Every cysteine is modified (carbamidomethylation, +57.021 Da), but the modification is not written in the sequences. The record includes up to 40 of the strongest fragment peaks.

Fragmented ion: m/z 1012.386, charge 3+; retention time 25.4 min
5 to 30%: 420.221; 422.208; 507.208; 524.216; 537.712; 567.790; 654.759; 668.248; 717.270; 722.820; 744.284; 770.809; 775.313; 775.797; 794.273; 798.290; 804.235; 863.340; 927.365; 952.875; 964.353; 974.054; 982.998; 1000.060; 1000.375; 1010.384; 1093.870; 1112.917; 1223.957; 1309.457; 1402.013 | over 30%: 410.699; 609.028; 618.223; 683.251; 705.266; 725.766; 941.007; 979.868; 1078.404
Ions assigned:
y3	420.221
y7++	410.699
y9++	537.712
y12++	725.766
b6	507.208
b11	1010.384
y19-NH3++	1112.917
b8-H2O	705.266
b10-H2O	863.340
Match: SSSSASSEASETCQSVSECSS(+79.97)PTSDWSK (tentative); alternatively SSSSASSEASETCQSVSECS(+79.97)SPTSDWSK (speculative)
The fragments leave the site open.
Observed mass: 3034.136 Da

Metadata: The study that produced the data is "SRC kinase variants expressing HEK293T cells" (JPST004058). The sample was sourced from Homo sapiens. Experimental condition: strain: HEK293T; material: cell lysate; extract: TiO2 phosphopeptide enrichment. The proteins were cleaved with trypsin.